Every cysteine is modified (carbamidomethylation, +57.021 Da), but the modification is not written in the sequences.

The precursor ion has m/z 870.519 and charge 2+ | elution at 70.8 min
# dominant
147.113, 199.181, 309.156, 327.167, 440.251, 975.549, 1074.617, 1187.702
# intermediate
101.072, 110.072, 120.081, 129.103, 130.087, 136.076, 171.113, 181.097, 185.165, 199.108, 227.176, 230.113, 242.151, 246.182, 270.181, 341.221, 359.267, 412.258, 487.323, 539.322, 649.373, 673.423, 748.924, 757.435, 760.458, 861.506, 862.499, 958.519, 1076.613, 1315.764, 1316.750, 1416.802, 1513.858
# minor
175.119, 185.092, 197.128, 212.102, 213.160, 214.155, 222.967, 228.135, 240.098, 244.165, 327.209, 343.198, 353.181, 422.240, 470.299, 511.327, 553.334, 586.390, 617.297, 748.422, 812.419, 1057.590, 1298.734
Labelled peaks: 147.113: y1, 246.182: y2, 359.267: y3, 487.323: y4, 586.390: y5, 673.423: y6, 760.458: y7, 861.506: y8, 975.549: y9, 1074.617: y10, 1187.702: y11, 1315.764: y12, 1416.802: y13, 1513.858: y14, 757.435: y14 2+, 227.176: b2, 553.334: b5, 129.103: y1-H2O, 130.087: y1-NH3, 470.299: y4-NH3, 958.519: y9-NH3, 1057.590: y10-NH3, 1298.734: y12-NH3, 649.373: y12-H2O 2+, 748.422: y14-H2O 2+, 748.924: y14-NH3 2+, 862.499: b8-NH3, 199.181: a2, 171.113: internal PT-CO, 181.097: internal PT-H2O, 185.165: internal LV-CO, 199.108: internal PT, 212.102: internal TQ-H2O, 213.160: internal LV, 214.155: internal QL-CO, 228.135: internal VQ, 230.113: internal TQ, 242.151: internal QL, 309.156: internal PTQ-H2O, 327.167: internal PTQ, 341.221: internal QLV, 343.198: internal TQL, 440.251: internal LPTQ, 539.322: internal PTQLV, 101.072: immonium Q
Proposed peptides:
1. ILPTQLVNTSSVQLVK	very strong
Elemental formula: C78H138N20O24; Calculated mass: 1739.0193 Da; Share of listed intensity explained: 85%; Backbone bonds with an ion: 14 of 15; Protein: [Pyruvate dehydrogenase (acetyl-transferring)] kinase isozyme 4, mitochondrial (PDK4, Q16654); Order taken from the database: none

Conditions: Material from Homo sapiens was analysed. Sample details: material: liver tissue; method: LC-MS/MS, Q Exactive HF. MS/MS fragmentation: HCD.